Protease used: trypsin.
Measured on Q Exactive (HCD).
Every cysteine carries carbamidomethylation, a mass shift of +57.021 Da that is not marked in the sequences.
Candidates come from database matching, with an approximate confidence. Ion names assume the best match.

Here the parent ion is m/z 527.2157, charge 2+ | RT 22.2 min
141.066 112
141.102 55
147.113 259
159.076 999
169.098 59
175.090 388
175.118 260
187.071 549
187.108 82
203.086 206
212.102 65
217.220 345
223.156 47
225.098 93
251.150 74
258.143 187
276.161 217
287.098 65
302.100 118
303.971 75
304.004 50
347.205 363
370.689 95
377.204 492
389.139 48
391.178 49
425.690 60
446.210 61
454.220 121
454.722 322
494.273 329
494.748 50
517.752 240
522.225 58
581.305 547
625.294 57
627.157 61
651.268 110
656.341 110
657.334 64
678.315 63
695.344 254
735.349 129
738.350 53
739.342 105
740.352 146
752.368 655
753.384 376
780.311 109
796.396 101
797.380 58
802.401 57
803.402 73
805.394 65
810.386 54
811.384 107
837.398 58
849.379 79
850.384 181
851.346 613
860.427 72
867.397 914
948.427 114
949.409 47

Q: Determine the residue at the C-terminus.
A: Lysine (K).

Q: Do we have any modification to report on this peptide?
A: Yes. On the peptide: deamidation on N7.

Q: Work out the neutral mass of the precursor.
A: That works out to 1052.417 Da: (m/z − 1.00728) × 2.

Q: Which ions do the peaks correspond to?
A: 147.113 [y_1 +K], 276.161 [y_2 +E], 391.178 [y_3 +N(+0.98)], 522.225 [y_4 +M], 651.268 [y_5 +E], 780.311 [y_6 +E], 851.346 [y_7 +A], 203.086 [b_2 +AM], 258.143 [y_2-H2O], 175.090 [a_2]

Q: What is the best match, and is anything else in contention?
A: AMAEEMN(+0.98)EK (0.99)